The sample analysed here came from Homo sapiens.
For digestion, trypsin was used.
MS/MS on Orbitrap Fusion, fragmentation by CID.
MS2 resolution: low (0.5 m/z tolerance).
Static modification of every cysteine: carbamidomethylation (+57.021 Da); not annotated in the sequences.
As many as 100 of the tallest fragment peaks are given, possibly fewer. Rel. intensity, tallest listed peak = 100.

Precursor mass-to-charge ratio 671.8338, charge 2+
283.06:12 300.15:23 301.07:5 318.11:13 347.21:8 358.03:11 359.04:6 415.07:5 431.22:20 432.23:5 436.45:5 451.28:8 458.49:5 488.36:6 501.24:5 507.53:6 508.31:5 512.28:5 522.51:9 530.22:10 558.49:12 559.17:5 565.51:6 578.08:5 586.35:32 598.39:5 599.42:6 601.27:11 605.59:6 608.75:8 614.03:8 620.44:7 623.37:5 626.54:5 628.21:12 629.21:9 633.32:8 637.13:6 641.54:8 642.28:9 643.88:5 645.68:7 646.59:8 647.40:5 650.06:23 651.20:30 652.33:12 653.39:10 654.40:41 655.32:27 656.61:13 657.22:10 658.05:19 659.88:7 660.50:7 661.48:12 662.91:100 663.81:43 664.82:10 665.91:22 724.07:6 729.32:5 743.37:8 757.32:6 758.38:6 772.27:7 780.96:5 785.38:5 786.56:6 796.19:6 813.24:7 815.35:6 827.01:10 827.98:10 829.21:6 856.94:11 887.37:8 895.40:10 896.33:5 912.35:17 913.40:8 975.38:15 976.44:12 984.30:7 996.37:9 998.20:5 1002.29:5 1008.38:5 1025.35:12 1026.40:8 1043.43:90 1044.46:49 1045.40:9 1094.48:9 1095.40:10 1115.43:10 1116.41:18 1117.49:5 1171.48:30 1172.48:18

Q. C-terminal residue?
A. It is lysine (K).

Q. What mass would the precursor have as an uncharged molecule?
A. M = (m/z − 1.00728) × 2 = 1341.653 Da.

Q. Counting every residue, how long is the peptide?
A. Number of residues: 12.

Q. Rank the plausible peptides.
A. (carb)-QQPDTEAVLNGK
How sure: 0.85

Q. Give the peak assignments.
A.
  283.06 b2-NH3
  300.15 b2 or y3-H2O
  318.11 y3
  431.22 y4
  432.23 y4 13C
  522.51 y10(2+)
  530.22 y5
  586.35 y11(2+)
  601.27 y6
  662.91 parent-H2O(2+)
  796.19 b7-NH3
  813.24 b7
  895.40 b8-NH3
  896.33 b8-NH3 13C
  912.35 b8
  913.40 b8 13C
  1008.38 b9-NH3
  1025.35 b9
  1026.40 b9 13C
  1043.43 y10
  1044.46 y10 13C
  1171.48 y11
  1172.48 y11 13C

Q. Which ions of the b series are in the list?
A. b7, b8 and b9.

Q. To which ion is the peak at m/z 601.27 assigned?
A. That peak, m/z 601.27, is y6: the last 6 residues (AVLNGK), charge 1+.

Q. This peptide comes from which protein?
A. Methylosome subunit pICln (CLNS1A, P54105), residues 19 to 30.